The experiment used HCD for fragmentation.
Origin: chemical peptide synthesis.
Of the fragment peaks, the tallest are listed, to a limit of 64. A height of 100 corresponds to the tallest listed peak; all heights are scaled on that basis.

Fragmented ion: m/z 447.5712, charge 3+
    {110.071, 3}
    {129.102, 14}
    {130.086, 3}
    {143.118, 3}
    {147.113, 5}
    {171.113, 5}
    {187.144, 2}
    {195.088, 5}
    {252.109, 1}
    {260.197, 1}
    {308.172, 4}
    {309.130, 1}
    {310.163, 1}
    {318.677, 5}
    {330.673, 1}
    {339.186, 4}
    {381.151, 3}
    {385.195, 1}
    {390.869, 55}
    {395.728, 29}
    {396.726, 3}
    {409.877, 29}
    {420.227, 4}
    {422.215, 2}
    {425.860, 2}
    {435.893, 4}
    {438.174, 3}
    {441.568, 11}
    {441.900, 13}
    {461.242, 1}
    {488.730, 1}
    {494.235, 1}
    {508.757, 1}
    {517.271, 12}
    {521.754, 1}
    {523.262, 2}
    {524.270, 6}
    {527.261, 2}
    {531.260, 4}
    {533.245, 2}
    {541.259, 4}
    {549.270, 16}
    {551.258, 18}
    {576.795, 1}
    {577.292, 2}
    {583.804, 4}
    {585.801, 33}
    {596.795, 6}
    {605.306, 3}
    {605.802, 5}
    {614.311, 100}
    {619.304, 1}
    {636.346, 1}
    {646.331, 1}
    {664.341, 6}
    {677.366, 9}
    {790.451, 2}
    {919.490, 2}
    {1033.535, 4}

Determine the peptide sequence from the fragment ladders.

The uncharged mass of the precursor at m/z 447.5712 (3+) is 1339.692 Da.

Starting from water plus a proton (19.018), the y series reads from the C-terminus:
y1 147.113: +128.095 = K
y2 260.197: +113.084 = L/I
y3 420.227: +160.030 = C(+57.02)
y4 549.270: +129.043 = E
y5 677.366: +128.096 = K
y6 790.451: +113.085 = L/I
y7 919.490: +129.039 = E
y8 1033.535: +114.045 = N
Gap from the last y ion to MH+: 307.16 = an open gap

Starting from a proton (1.007), the b series reads from the N-terminus:
b2 171.113: +170.106 = a gap that fits A + V, or G + L/I (order open)
b3 308.172: +137.059 = H
b4 422.215: +114.043 = N
b5 551.258: +129.043 = E
b6 664.341: +113.083 = L/I

Sequence with mass gaps: [170.106 Da]HNELKEC[Carbamidomethyl]LK. Leu and Ile weigh the same, so both are written L.

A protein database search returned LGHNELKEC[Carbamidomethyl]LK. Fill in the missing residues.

The gap of 170.106 is LG, calculated 170.106.
The whole peptide comes to 1339.692 Da, against 1339.692 measured.

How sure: 99%
Matched peaks:
  147.113 y1
  260.197 y2
  420.227 y3
  549.270 y4
  677.366 y5
  339.186 y5^2+
  790.451 y6
  395.728 y6^2+
  919.490 y7
  1033.535 y8
  517.271 y8^2+
  585.801 y9^2+
  390.869 y9^3+
  614.311 y10^2+
  409.877 y10^3+
  171.113 b2
  308.172 b3
  422.215 b4
  551.258 b5
  664.341 b6
  396.726 b7^2+
  461.242 b8^2+
  541.259 b9^2+
  129.102 y1-18
  130.086 y1-17
  531.260 y4-18
  330.673 y5-17^2+
  508.757 y8-17^2+
  576.795 y9-18^2+
  577.292 y9-17^2+
  605.306 y10-18^2+
  605.802 y10-17^2+
  533.245 b5-18
  646.331 b6-18
  143.118 a2
  523.262 a5
  636.346 a6
  441.568 prec-18^3+
  441.900 prec-17^3+
  195.088 int. GH
  252.109 int. HN
  309.130 int. GHN
  381.151 int. HNE
  438.174 int. GHNE
  494.235 int. HNEL
  110.071 Imm-H